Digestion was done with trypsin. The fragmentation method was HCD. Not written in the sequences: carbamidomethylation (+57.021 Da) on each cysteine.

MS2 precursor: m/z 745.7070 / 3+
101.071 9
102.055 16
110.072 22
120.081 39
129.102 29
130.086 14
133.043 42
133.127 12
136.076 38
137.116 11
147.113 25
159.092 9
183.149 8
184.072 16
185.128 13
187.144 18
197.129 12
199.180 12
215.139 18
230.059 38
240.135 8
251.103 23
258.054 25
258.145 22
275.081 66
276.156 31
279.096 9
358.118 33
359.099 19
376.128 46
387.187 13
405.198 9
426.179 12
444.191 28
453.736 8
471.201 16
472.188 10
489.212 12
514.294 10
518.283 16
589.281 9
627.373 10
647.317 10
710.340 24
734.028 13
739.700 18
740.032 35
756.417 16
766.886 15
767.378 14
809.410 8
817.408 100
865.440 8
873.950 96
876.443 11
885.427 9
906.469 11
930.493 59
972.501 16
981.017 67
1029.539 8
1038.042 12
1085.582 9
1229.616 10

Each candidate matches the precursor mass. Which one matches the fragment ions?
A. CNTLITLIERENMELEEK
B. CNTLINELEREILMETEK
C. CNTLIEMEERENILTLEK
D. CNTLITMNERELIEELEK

Answer A: CNTLITLIERENMELEEK.

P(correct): 99%
Fragment ions:
102.055 imm(E)
129.102 y1-18
130.086 y1-17
133.043 a1
147.113 y1
187.144 internal TL-28
197.129 internal TL-18
215.139 internal TL
258.054 b2-17
258.145 y2-18
275.081 b2
276.156 y2
358.118 b3-18
359.099 b3-17
376.128 b3
387.187 y3-18
405.198 y3
471.201 b4-18
472.188 b4-17
489.212 b4
518.283 y4
589.281 y9^2
710.340 y11^2
739.700 prec-18^3
740.032 prec-17^3
766.886 y12^2
817.408 y13^2
865.440 y14-17^2
873.950 y14^2
930.493 y15^2
972.501 y16-17^2
981.017 y16^2
1038.042 y17^2